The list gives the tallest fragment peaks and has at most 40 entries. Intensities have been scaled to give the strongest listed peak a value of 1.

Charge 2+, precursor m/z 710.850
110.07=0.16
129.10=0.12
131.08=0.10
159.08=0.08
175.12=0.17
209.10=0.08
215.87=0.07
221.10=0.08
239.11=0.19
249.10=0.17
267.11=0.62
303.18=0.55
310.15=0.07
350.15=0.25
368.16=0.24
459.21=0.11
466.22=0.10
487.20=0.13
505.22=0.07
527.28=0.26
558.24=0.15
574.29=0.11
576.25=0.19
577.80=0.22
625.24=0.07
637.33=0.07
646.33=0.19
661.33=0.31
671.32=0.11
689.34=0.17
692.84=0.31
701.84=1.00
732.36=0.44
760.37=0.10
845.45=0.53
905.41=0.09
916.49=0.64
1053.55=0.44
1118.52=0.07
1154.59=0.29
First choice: EHTHALASGVDAGR [0.99]
Chemical formula: C58H93N21O21 | Calculated mass: 1419.6855 Da | Intensity explained: 90% | Backbone bonds with an ion: 10 of 13 | Residues whose order the peaks leave open: G9-D11, A12-G13
Fragment annotation: 110.07 imm. H, 131.08 int AS-CO, 159.08 int AS, 175.12 y1, 209.10 int HA, 239.11 a2, 249.10 b2-H2O, 267.11 b2, 303.18 y3, 310.15 int THA, 350.15 b3-H2O, 368.16 b3, 487.20 b4-H2O, 505.22 b4, 527.28 y11(2+), 558.24 b5-H2O, 574.29 y6, 576.25 b5, 577.80 y12(2+), 637.33 y13-H2O(2+), 646.33 y13(2+), 661.33 y7, 671.32 b6-H2O, 689.34 b6, 701.84 prec-H2O(2+), 732.36 y8, 760.37 b7, 845.45 y9, 916.49 y10, 1053.55 y11, 1118.52 b11, 1154.59 y12

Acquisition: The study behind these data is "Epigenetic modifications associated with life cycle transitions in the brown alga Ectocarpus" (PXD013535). Taxon: Ectocarpus siliculosus. enzyme=trypsin. Instrument and fragmentation method: Q Exactive HF-X, HCD.